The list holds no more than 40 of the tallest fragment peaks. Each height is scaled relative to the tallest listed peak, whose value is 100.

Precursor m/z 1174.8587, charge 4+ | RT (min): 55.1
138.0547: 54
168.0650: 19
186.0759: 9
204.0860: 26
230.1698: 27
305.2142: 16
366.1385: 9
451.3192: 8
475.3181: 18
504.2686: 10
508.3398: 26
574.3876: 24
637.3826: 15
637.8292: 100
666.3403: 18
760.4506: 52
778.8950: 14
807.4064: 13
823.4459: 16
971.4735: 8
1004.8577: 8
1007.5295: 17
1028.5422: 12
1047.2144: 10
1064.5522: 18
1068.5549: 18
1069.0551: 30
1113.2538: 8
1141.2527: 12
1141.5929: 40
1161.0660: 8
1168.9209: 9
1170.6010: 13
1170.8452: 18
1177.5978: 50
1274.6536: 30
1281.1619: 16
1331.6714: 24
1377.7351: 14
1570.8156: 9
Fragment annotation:
y1 +K(tmtpro): 451.3192
y2 +G: 508.3398
y3 +E: 637.3826
y5 +GE: 823.4459
y7 +P(ox)A: 1007.5295
y7^2: 504.2686
y8 +G: 1064.5522
y9 +P(ox): 1177.5978
y10 +P: 1274.6536
y10^2: 637.8292
y11 +G: 1331.6714
y11^2: 666.3403
b28^3: 1141.5929
parent-NH3^4: 1170.6010
whole tag: 305.2142
parent-NH3^4 iso1: 1170.8452
Suggested sequence: (tmtpro)-GNSGEP(ox)GAP(ox)GSK(tmtpro)GDTGAK(tmtpro)GEP(ox)GP(ox)VGVQGPP(ox)GP(ox)AGEEGK(tmtpro), 0.25
Observed mass: 4695.406 Da

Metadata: Species sampled: Homo sapiens. Enzymatic digestion was performed using trypsin. Instrument: Orbitrap Exploris 480, HCD.